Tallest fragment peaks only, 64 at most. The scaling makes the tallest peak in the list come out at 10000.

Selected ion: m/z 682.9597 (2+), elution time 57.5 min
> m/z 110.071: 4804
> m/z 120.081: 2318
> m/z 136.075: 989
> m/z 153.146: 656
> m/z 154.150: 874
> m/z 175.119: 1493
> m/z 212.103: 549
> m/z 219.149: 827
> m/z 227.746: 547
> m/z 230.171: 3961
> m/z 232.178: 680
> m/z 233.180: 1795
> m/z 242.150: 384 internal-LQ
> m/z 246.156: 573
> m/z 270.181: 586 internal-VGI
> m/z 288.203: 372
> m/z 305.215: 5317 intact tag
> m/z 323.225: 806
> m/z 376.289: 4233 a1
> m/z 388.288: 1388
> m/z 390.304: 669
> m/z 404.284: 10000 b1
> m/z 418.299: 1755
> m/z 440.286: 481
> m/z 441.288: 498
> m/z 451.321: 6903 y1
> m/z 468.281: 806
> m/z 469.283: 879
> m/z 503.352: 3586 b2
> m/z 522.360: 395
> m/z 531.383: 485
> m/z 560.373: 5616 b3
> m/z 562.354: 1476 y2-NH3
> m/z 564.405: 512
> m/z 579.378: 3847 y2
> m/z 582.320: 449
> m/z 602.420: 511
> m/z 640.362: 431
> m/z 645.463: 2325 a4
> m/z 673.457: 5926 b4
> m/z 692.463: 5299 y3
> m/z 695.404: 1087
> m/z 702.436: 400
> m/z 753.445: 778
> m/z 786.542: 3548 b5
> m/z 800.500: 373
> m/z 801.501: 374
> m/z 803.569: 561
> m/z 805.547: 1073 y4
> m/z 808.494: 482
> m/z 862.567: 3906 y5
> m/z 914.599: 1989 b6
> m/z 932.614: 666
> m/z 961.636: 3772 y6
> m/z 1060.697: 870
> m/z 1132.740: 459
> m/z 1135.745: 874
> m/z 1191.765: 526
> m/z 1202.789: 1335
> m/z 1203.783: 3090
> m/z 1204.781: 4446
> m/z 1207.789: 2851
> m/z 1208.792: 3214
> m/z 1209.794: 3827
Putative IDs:
#1 (tmtpro)-VVGILQK(tmtpro)	98%
Error: +0.0 ppm | Intensity explained: 55% | Bonds covered: 6 of 6 | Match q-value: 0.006 | Source protein: DIS3-like exonuclease 1 (DIS3L, Q8TF46) | Taxon: Homo sapiens | Measured neutral mass: 1363.905 Da | Order taken from the database: none

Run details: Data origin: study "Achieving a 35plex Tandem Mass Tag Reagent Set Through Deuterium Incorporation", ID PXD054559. Sampled organism(s): Homo sapiens. Conditions of this sample: material: cells. Peptides were generated by digestion with trypsin. The data were collected using HCD fragmentation.